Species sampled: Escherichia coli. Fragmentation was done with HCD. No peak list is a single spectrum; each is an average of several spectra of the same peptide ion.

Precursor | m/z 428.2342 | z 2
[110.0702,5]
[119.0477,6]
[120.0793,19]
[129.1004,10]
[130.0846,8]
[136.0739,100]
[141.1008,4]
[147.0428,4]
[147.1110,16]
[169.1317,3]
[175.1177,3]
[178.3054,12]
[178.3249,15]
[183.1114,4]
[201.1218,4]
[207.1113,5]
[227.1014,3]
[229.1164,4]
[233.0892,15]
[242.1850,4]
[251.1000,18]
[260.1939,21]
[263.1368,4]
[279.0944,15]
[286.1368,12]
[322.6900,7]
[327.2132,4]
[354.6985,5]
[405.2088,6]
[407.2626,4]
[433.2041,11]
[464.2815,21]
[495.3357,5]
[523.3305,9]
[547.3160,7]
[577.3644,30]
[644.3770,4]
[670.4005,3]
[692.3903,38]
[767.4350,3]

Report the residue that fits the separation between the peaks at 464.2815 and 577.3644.
A residue mass of 113.0841, that of leucine or isoleucine (L/I), matches the observed gap of 113.0829.

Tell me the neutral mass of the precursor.
Multiplying (m/z − 1.00728) by 2 gives a neutral mass of 854.454 Da.

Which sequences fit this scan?
YDLGFIK
Estimated confidence: very high, 99%

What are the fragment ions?
* 120.0793 = immonium F
* 129.1004 = y1-H2O+
* 130.0846 = y1-NH3+
* 136.0739 = immonium Y
* 147.1110 = y1+
* 201.1218 = int. DL-CO
* 229.1164 = int. DL
* 242.1850 = y2-H2O+
* 251.1000 = a2+
* 260.1939 = y2+
* 279.0944 = b2+
* 286.1368 = int. DLG
* 407.2626 = y3+
* 433.2041 = int. DLGF
* 464.2815 = y4+
* 577.3644 = y5+
* 692.3903 = y6+

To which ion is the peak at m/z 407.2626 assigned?
You are looking at y3+ at m/z 407.2626, which corresponds to the last 3 residues (FIK), charge 1+.